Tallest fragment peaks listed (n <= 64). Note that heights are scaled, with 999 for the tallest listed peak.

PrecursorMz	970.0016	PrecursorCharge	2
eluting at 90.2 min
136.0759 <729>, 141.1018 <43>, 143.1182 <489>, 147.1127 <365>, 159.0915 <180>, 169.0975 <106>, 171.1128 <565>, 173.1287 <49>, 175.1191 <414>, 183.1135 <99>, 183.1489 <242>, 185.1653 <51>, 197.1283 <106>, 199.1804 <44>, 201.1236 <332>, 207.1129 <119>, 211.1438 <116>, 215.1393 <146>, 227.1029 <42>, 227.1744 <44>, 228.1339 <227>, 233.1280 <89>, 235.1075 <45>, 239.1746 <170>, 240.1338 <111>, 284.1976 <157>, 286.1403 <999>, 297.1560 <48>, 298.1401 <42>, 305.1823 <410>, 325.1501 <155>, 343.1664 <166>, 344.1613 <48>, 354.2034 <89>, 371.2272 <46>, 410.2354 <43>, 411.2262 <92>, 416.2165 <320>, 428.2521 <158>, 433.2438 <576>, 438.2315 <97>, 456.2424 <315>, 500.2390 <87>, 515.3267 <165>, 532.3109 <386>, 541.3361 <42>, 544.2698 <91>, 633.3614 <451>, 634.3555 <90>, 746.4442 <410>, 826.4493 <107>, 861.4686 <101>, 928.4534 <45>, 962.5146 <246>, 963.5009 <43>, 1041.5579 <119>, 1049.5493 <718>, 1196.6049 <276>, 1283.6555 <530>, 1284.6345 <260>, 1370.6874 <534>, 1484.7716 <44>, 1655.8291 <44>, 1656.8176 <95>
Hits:
1. GLLGDLSSFSTDLTVQSAK [0.99]
PTMs: none; Monoisotopic mass: 1937.9946 Da; Mass error: -3.1 ppm; Intensity explained: 68%; Neutral mass: 1937.989 Da; Residues the ladder does not order: G1-L2, G4-D5, S17-A18
Identified fragments:
  286.1403 int LGD
  1049.5493 y10+
  433.2438 y4+
  171.1128 b2+
  1370.6874 y13+
  1283.6555 y12+
  143.1182 a2+
  633.3614 y6+
  746.4442 y7+
  305.1823 y3+
  532.3109 y5+
  147.1127 y1+
  201.1236 y2-NH3+
  416.2165 y4-NH3+
  456.2424 b5+
  1196.6049 y11+
  962.5146 y9+
  228.1339 int VQ
  428.2521 a5+
  284.1976 b3+
  215.1393 int LT
  207.1129 int SF-CO
  197.1283 int LT-H2O
  861.4686 y8+
  438.2315 b5-H2O+
  235.1075 int SF
  199.1804 int LL-CO
  227.1744 int LL
  1655.8291 y16+

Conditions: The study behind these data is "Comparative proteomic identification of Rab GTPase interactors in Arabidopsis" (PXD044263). In terms of species, the sample is from Arabidopsis thaliana. Sample conditions: strain: Col-0; material: roots; treatment: naphthyl acetic acid; dose: 5 µM; time: 3 days after treatment (17 days growth); medium: 0.3x Murashige and Skoog, 1% sucrose, liquid; extract: anti-GFP co-immunoprecipitation of crosslinked microsomes. Proteins were proteolysed with trypsin. Note that the instrument was Q Exactive.